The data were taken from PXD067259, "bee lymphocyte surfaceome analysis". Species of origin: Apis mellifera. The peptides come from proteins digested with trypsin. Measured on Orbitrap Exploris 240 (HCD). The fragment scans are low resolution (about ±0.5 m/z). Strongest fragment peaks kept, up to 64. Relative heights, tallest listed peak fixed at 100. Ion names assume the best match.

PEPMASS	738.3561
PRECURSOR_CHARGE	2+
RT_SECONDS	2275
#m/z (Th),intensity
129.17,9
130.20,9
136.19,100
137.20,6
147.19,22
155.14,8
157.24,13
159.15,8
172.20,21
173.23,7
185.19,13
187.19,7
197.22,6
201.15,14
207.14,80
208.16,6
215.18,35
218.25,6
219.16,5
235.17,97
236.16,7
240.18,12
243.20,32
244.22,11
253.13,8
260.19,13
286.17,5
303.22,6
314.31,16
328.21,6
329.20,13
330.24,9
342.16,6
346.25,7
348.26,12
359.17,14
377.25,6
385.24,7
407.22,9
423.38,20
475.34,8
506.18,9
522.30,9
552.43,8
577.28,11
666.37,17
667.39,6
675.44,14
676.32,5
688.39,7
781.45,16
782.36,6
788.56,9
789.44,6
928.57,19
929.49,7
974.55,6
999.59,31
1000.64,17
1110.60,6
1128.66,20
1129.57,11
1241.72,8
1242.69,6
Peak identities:
m/z 235.17: b2
m/z 207.14: a2
m/z 243.20: y2-NH3
m/z 999.59: y8
m/z 147.19: y1
m/z 423.38: y3
m/z 1128.66: y9
m/z 928.57: y7
m/z 1000.64: y8 13C
m/z 666.37: y5
m/z 781.45: y6
m/z 260.19: y2
m/z 348.26: b3
m/z 1129.57: y9 13C
m/z 130.20: y1-NH3
m/z 129.17: y1-H2O
m/z 552.43: y4
m/z 1241.72: y10
m/z 929.49: y7 13C
m/z 1110.60: y9-H2O
m/z 782.36: y6 13C
m/z 1242.69: y10 13C
Matches:
- YALEAFDNEYLK (0.99)
Calculated monoisotopic mass: 1474.6980 Da; Error: -0.2 ppm; Explained intensity: 49%; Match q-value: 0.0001; Protein's organism: Apis mellifera; Neutral mass: 1474.698 Da